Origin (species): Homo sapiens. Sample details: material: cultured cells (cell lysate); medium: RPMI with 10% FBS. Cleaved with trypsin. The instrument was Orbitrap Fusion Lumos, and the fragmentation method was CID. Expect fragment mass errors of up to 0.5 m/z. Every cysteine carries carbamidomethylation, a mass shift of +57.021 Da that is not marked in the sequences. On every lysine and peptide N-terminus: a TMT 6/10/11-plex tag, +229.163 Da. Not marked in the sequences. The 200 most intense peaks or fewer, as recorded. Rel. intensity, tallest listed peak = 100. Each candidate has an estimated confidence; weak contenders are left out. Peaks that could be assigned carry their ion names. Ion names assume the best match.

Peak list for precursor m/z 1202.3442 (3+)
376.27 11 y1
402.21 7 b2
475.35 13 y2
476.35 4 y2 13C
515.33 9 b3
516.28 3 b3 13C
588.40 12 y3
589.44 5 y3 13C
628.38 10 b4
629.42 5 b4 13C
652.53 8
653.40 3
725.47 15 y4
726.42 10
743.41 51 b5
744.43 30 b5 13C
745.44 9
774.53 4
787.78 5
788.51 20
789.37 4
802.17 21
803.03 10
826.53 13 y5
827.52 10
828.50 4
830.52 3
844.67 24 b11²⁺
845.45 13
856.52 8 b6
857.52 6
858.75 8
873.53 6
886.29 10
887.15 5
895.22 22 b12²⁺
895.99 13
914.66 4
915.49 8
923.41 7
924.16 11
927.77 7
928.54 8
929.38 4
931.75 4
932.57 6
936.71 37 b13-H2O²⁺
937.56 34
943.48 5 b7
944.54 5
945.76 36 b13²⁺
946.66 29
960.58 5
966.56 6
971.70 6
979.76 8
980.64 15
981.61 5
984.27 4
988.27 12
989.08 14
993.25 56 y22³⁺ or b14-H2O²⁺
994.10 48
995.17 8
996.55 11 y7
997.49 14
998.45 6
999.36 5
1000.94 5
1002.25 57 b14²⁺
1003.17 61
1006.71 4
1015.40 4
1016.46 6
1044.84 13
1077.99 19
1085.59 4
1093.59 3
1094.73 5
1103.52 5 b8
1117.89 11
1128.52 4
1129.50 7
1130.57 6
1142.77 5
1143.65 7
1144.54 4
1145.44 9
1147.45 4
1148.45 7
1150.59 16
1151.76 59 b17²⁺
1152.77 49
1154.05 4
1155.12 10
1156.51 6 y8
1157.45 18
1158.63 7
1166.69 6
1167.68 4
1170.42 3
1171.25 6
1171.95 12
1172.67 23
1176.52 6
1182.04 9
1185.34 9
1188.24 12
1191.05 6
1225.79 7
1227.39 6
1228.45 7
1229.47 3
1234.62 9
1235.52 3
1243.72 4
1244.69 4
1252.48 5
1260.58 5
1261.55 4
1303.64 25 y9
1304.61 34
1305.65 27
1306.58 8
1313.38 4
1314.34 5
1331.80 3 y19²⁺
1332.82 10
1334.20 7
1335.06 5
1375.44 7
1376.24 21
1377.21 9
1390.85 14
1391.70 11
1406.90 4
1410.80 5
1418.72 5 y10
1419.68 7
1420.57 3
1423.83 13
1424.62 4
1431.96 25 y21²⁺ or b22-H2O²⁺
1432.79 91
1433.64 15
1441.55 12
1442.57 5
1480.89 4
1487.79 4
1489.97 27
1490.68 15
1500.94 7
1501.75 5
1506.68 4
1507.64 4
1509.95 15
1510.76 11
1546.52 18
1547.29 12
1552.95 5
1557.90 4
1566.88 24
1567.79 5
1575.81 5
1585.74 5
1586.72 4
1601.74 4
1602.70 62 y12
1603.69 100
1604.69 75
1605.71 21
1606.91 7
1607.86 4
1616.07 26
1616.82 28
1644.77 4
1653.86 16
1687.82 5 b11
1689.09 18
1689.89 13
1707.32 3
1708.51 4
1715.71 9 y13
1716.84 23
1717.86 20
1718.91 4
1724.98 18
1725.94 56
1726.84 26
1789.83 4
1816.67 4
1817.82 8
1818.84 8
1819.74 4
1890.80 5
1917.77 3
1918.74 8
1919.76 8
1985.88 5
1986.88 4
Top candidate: ATILDLSCNKLTTLPSDFCGLTHLVK
Reliability: almost certain, 99%
Modified residues: only the fixed ones | Molecular formula: C152[13C]12H273N36[15N]3O46S2 | Calculated mass: 3603.9977 Da | Error: +3.6 ppm | Intensity explained: 25% | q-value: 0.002 | Protein: Leucine-rich repeat-containing protein 59 (LRRC59, Q96AG4) | Position in protein: 41-66 | Taxon: Homo sapiens | Order not fixed by the main ion series: A1-T2, N9-L11, P15-S16, G20-L21